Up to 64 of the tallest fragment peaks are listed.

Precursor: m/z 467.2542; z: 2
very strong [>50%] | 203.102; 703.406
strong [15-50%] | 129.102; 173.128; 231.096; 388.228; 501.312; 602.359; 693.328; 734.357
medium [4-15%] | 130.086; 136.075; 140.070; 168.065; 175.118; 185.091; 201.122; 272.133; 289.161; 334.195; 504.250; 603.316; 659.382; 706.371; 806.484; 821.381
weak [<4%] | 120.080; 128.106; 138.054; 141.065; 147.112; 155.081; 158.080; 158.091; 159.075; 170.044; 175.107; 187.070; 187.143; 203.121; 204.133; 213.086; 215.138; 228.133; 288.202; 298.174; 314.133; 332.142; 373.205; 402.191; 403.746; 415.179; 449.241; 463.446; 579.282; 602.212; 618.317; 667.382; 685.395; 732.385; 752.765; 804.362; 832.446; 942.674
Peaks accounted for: 158.09: y1-NH3+, 175.12: y1+, 187.14: internal TL-CO, 203.10: a2+, 213.09: b2-H2O+, 215.14: internal TL, 231.10: b2+, 272.13: y2-NH3+, 289.16: y2+, 314.13: b3-H2O+, 332.14: b3+, 388.23: y3+, 415.18: b4-H2O+, 501.31: y4+, 602.36: y5+, 685.40: y6-H2O+, 703.41: y6+, 832.45: y7+
Ranking:
1) TETTLVNR, probability 99%
Molecular formula: C38H68N12O15
Mass error: +1.2 ppm
Bond coverage: 7 of 7
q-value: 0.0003
Precursor neutral mass: 932.494 Da
Stretches of unproven order: none

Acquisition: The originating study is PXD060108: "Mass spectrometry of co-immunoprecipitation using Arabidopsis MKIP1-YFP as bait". Material from Arabidopsis thaliana was analysed. The sample: strain: Col-0; extract: anti-YFP co-immunoprecipitate. For digestion, trypsin was used. Instrument of acquisition: Q Exactive. Fragment m/z values are singly charged equivalents where a charge could be assigned, and as recorded otherwise.